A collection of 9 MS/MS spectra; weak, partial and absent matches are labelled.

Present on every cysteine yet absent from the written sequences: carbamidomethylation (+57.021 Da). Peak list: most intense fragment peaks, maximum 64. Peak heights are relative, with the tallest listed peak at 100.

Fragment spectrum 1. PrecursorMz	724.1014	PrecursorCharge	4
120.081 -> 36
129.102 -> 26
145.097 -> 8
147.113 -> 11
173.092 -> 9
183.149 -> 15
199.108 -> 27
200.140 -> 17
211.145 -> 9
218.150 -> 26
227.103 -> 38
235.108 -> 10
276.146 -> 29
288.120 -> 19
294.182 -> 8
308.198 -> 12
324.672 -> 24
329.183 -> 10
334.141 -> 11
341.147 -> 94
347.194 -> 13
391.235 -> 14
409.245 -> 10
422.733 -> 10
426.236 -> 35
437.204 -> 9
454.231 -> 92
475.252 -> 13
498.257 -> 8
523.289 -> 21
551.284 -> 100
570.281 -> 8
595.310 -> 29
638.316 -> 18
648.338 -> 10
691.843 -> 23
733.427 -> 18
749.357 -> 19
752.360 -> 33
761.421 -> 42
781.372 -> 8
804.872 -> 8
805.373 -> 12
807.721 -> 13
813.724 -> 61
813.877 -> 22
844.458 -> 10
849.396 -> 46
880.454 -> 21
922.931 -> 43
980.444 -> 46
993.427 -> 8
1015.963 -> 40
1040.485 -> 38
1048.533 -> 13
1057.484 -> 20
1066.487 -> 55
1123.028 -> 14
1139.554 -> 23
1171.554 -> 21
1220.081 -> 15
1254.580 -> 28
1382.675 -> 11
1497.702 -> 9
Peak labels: 120.08 Imm-F, 129.10 y1-18, 145.10 int. TA-28, 147.11 y1, 173.09 int. TA, 183.15 int. LP-28, 199.11 a2, 200.14 y2-18, 211.15 int. LP, 218.15 y2, 227.10 b2, 288.12 int. TAD, 308.20 int. LPP, 329.18 y3-18, 334.14 int. ADF, 341.15 b3, 347.19 y3, 409.25 int. PPLT, 426.24 a4, 437.20 b4-17, 454.23 b4, 475.25 y4, 498.26 int. PLTAD, 523.29 a5, 551.28 b5, 570.28 y9^2, 595.31 int. PPLTAD, 638.32 y5, 648.34 b6, 691.84 y11^2, 733.43 a7, 749.36 y12^2, 752.36 y6, 761.42 b7, 781.37 y20^3, 804.87 y13-18^2, 805.37 y13-18^2 isotope, 813.72 y21^3, 813.88 y13^2, 844.46 b8-18, 849.40 y14^2, 880.45 y7, 922.93 y15^2, 980.44 y16^2, 1015.96 y17^2, 1040.49 y8, 1048.53 b10, 1057.48 y18-18^2, 1066.49 y18^2, 1123.03 y19^2, 1139.55 y9, 1171.55 y20^2, 1220.08 y21^2, 1254.58 y10, 1382.68 y11, 1497.70 y12
Likeliest peptide: PENLPPLTADFAEDKDVCKNYQEAK as its M+1 isotope [99%]
Formula: C126H194N32O44S

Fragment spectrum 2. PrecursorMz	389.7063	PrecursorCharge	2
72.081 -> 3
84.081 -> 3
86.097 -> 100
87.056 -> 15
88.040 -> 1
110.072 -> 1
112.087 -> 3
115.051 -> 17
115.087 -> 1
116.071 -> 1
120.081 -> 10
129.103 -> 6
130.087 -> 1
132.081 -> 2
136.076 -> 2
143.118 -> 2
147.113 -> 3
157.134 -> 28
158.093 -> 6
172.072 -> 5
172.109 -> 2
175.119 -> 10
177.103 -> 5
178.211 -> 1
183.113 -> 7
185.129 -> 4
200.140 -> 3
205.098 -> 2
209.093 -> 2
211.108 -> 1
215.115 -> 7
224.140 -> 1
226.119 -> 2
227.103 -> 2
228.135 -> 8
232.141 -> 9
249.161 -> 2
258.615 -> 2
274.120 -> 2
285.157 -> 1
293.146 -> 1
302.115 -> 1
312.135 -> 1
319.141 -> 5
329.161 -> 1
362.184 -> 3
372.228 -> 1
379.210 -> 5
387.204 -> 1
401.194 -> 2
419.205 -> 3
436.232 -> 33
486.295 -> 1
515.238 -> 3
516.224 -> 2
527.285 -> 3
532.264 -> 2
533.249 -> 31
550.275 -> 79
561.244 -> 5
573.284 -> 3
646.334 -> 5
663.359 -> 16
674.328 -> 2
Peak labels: 86.10 Imm-L/I, 87.06 Imm-N, 112.09 Imm-R-17, 120.08 Imm-F, 158.09 y1-17, 172.07 int. NG, 175.12 y1, 177.10 int. GF-28, 200.14 int. IN-28, 205.10 int. GF, 215.12 y2-17, 228.14 int. IN, 232.14 y2, 285.16 int. ING, 319.14 int. NGF, 362.18 y3-17, 379.21 y3, 419.21 y4-17, 436.23 y4, 533.25 y5-17, 550.28 y5, 646.33 y6-17, 663.36 y6
Likeliest peptide: (ac)-AINGFGR as its M+2 isotope [90%]
Formula: C34H53N11O10

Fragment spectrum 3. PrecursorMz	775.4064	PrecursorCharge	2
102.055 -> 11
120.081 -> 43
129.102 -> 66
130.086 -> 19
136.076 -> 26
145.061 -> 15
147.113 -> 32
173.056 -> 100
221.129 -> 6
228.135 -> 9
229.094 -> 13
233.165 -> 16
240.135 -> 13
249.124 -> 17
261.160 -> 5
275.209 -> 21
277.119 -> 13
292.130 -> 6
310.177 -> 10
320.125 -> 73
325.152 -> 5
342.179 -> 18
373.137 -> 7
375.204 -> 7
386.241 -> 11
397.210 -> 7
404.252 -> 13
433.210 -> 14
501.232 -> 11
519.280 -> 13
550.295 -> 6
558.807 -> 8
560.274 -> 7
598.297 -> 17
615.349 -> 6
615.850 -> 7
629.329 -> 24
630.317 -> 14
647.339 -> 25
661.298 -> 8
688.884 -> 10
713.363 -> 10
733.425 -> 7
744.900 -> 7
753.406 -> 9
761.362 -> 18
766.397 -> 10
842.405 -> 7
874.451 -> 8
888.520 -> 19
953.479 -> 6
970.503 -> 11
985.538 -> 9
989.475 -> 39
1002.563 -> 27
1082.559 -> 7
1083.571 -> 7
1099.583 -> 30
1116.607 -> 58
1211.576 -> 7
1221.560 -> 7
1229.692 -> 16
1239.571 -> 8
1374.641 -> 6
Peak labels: 102.06 Imm-E, 120.08 Imm-F, 129.10 y1-18, 130.09 y1-17, 147.11 y1, 275.21 y2, 342.18 int. INN, 373.14 int. QDE, 375.20 int. FIN, 386.24 y3-18, 404.25 y3, 501.23 int. KQDE, 519.28 y4, 550.30 y9-17^2, 558.81 y9^2, 615.35 y10^2, 615.85 y10^2 isotope, 629.33 y5-18, 630.32 y5-17, 647.34 y5, 688.88 y11^2, 888.52 y7, 985.54 y8-17, 1002.56 y8, 1099.58 y9-17, 1116.61 y9, 1229.69 y10
Likeliest peptide: (ac)-EFINNLKQDEKK as its M+2 isotope [90%]
Formula: C68H110N18O23

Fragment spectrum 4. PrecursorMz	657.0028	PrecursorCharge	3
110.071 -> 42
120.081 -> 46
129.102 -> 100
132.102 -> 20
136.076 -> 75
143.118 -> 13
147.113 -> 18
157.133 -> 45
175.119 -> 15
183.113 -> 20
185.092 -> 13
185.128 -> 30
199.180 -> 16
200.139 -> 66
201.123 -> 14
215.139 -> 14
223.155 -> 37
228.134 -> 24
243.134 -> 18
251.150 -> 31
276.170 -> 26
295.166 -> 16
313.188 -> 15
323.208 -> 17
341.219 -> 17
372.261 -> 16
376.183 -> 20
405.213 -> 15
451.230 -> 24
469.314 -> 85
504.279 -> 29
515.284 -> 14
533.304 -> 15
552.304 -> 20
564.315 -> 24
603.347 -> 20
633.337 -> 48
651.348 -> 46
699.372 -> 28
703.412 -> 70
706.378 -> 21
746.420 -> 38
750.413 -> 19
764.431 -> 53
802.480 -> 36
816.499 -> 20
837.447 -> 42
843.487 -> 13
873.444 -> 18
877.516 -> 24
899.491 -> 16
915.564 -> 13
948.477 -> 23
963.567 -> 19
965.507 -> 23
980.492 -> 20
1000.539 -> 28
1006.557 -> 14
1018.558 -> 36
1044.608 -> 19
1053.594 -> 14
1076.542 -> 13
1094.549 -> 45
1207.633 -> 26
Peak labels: 120.08 Imm-F, 129.10 y1-18, 147.11 y1, 200.14 a2, 228.13 b2, 323.21 b3-18, 341.22 b3, 372.26 y3, 469.31 y4, 703.41 y6, 816.50 y7, 963.57 y8
Likeliest peptide: NLLECTM(ox)QFISFPPKK [99%]
Formula: C89H141N21O25S2

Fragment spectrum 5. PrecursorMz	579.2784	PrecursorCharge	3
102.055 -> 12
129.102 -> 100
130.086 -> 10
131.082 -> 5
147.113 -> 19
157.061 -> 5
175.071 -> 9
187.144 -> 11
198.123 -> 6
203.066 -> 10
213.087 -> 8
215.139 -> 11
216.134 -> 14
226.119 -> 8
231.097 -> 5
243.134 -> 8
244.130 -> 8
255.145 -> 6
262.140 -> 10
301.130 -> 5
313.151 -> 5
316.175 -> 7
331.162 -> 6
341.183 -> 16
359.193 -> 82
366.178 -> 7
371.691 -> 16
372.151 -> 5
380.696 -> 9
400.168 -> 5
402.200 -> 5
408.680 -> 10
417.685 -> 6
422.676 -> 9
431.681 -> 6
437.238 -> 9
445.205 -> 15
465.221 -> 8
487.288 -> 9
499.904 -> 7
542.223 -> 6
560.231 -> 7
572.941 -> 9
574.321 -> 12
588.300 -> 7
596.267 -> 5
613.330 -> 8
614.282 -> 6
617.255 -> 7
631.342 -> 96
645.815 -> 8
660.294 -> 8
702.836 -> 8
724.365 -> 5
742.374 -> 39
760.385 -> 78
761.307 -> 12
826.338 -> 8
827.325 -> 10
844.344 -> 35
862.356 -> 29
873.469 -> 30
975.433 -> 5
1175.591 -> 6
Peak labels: 102.06 Imm-E, 129.10 y1-18, 130.09 y1-17, 147.11 y1, 175.07 a2, 187.14 int. TL-28, 198.12 int. SK-18, 203.07 b2, 213.09 int. PD, 215.14 int. TL, 216.13 int. SK, 243.13 int. LE, 244.13 y2-18, 262.14 y2, 313.15 b3-18, 316.18 y6^2, 331.16 b3, 341.18 y3-18, 359.19 y3, 371.69 y7-18^2, 372.15 b8-18^2, 380.70 y7^2, 402.20 int. EGSK, 422.68 b9-18^2, 431.68 b9^2, 437.24 y8^2, 445.21 b4, 487.29 y4, 542.22 b5-18, 560.23 b5, 572.94 precursor-18^3, 574.32 y5, 588.30 y12^2, 613.33 y6-18, 617.26 b6, 631.34 y6, 645.82 y13^2, 702.84 y14^2, 742.37 y7-18, 760.39 y7, 761.31 b8, 844.34 b9-18, 862.36 b9, 873.47 y8, 975.43 b10, 1175.59 y12
Likeliest peptide: SDKNN(deam)GSGTLEGSKPDK as its M+1 isotope [99%]
Formula: C69H115N21O31

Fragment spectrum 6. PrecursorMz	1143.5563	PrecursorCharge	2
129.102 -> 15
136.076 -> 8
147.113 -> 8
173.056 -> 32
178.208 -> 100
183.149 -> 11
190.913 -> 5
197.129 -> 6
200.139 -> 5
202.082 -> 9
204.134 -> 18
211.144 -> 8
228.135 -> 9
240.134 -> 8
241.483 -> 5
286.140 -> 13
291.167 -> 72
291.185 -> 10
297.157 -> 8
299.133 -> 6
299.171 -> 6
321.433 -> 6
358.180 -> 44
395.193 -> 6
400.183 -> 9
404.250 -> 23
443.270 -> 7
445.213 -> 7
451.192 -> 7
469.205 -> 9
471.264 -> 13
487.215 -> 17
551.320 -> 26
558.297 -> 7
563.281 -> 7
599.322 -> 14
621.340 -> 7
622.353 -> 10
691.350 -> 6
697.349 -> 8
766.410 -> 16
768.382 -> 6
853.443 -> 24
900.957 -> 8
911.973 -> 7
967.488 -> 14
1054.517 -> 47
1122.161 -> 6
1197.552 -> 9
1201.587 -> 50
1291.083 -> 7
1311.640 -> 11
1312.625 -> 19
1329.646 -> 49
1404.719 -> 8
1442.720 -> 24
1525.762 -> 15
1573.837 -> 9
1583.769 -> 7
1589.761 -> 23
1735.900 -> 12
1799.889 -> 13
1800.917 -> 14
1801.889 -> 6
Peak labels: 129.10 y1-18, 147.11 y1, 183.15 int. PI-28, 202.08 int. SN, 204.13 y2, 211.14 int. PI, 291.17 y3, 358.18 int. PIM(ox), 404.25 y4, 445.21 int. SPIM(ox), 471.26 int. PIM(ox)I, 551.32 y5, 599.32 int. PIM(ox)IQ, 622.35 y6, 766.41 y8, 853.44 y9, 967.49 y10, 1054.52 y11, 1201.59 y12, 1311.64 y13-18, 1312.63 y13-17, 1329.65 y13, 1442.72 y14, 1525.76 y15-64, 1589.76 y15, 1735.90 y17-64, 1799.89 y17, 1800.92 y17 isotope
Likeliest peptide: (ac)-EIN(deam)SPIM(ox)IQFSNSGSAFISGK [99%]
Formula: C100H156N24O35S

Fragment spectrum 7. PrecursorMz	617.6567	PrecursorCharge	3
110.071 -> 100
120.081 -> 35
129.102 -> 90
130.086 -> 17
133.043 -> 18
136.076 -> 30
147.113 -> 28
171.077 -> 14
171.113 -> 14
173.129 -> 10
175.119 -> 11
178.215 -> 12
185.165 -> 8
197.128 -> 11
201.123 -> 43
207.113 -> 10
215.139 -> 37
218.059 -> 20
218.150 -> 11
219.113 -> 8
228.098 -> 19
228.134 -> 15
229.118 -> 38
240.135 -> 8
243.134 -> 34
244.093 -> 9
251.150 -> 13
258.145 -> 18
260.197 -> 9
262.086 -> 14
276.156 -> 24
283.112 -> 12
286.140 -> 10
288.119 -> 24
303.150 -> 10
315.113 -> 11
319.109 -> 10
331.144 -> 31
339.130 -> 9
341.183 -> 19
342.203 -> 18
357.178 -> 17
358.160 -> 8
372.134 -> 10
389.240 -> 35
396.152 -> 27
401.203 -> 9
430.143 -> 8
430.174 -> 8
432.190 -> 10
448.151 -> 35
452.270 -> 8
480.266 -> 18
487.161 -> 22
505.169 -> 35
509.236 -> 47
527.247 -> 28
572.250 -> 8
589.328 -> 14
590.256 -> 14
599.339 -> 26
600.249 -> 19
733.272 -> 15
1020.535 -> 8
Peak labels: no assignments
Likeliest peptide: no peptide assigned

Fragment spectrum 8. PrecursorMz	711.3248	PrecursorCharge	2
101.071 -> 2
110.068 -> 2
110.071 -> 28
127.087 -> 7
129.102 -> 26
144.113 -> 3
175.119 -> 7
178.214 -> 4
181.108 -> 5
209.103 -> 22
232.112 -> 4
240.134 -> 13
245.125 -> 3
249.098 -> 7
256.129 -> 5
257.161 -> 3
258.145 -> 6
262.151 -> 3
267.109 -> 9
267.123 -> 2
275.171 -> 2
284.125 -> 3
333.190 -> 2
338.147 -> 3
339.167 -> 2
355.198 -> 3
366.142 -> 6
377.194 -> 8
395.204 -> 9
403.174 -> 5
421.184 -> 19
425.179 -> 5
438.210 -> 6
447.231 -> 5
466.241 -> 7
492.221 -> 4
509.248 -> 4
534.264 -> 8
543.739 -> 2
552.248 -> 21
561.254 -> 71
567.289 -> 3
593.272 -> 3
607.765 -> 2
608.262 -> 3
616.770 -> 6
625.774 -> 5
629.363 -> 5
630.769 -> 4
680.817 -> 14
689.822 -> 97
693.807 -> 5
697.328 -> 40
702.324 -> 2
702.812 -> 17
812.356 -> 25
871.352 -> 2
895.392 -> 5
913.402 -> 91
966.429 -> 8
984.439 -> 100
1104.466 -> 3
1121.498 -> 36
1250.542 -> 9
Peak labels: no assignments
Likeliest peptide: unidentified

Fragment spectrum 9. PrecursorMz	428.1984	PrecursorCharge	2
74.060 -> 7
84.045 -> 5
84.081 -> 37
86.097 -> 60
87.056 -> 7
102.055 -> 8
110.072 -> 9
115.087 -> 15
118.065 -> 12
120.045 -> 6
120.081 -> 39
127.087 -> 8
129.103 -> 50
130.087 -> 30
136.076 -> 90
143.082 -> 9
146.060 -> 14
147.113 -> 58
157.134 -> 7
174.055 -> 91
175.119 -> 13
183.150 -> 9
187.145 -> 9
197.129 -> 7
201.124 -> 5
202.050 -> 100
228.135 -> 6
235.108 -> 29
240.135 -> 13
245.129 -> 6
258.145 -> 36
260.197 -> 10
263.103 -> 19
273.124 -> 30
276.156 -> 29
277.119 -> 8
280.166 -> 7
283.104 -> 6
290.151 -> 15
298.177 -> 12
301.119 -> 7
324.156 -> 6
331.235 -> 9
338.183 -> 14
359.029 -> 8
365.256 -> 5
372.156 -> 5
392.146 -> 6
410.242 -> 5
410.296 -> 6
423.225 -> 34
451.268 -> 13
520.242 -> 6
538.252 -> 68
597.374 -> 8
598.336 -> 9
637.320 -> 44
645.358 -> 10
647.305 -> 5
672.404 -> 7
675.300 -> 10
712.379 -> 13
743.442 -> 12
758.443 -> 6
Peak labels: 84.05 Imm-E-18, 84.08 Imm-K-17, 102.06 Imm-E, 120.08 Imm-F, 129.10 y1-18, 130.09 y1-17, 147.11 y1, 258.15 y2-18, 276.16 y2, 290.15 a3, 392.15 int. DFE, 423.23 y3, 520.24 y4-18, 538.25 y4
Likeliest peptide: (ac)-AFGDFEK [99%]
Formula: C40H54N8O13

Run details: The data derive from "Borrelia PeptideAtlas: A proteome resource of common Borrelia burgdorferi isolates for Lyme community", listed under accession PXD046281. The sample was sourced from Borreliella burgdorferi. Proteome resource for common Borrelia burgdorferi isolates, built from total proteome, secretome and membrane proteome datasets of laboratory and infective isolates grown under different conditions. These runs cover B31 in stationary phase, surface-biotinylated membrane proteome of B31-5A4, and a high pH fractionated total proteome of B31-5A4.